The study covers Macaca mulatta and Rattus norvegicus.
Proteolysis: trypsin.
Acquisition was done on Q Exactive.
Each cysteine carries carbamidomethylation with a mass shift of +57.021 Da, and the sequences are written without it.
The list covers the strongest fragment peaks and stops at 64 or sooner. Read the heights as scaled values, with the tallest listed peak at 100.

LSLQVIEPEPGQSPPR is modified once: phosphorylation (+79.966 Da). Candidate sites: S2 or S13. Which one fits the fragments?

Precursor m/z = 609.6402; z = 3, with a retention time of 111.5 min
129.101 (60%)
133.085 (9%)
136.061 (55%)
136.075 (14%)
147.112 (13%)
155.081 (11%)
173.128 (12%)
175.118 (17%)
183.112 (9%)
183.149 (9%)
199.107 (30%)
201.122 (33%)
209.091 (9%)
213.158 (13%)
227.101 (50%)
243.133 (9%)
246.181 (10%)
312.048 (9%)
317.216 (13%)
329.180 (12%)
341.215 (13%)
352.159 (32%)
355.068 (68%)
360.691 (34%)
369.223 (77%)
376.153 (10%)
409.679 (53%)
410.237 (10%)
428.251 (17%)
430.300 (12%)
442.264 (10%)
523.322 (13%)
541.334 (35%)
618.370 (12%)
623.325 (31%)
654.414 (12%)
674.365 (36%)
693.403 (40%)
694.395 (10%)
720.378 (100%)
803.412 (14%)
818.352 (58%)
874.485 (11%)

The site is S13, that is, LSLQVIEPEPGQS[Phospho]PPR. The observation of y7++ at 409.679, b5+ at 541.334 and y7+ at 818.352 is consistent with S13 and inconsistent with S2.

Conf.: almost certain
Peaks accounted for: y1+ = 175.118, y3+ = 369.223, y7+ = 818.352, y7++ = 409.679, b2+ = 201.122, b4+ = 442.264, b5+ = 541.334, b6+ = 654.414, y6-H3PO4+ = 623.325, y7-H3PO4+ = 720.378, y7-H3PO4++ = 360.691, b2-H2O+ = 183.112, b5-H2O+ = 523.322, a2+ = 173.128, int(PG) = 155.081, int(EP-CO) = 199.107, int(EP-H2O) = 209.091, int(VI) = 213.158, int(EP) = 227.101, int(IE) = 243.133, int(SLQ) = 329.180, int(LQV) = 341.215, int(SLQV) = 428.251